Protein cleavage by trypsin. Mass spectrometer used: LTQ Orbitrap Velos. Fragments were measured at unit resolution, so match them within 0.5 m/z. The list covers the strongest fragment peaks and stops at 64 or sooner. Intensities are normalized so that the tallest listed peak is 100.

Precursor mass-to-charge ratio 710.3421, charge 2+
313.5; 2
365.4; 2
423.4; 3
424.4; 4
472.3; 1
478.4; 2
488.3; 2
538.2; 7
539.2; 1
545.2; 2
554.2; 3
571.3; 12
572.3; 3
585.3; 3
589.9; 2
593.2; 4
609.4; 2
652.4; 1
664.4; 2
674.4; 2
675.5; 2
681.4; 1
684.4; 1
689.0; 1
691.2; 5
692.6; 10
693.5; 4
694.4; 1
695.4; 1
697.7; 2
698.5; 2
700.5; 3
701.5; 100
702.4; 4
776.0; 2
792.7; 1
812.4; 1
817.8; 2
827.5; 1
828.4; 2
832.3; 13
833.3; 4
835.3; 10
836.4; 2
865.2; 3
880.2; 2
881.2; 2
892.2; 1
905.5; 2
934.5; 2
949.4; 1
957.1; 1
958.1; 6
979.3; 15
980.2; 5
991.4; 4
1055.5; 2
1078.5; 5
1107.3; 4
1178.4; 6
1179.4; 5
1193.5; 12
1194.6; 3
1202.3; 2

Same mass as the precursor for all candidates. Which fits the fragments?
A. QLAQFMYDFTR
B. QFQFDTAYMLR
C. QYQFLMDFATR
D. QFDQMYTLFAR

Choose A, QLAQFMYDFTR.

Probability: 99%
Fragment assignments: {"y4": 538.2, "y4 iso1": 539.2, "y8^2": 554.2, "b5-17": 571.3, "b5-17 iso1": 572.3, "y9^2": 589.9, "p-18^2": 701.5, "y6": 832.3, "y6 iso1": 833.3, "b7-17": 865.2, "y7": 979.3, "y8": 1107.3, "y9": 1178.4, "y9 iso1": 1179.4}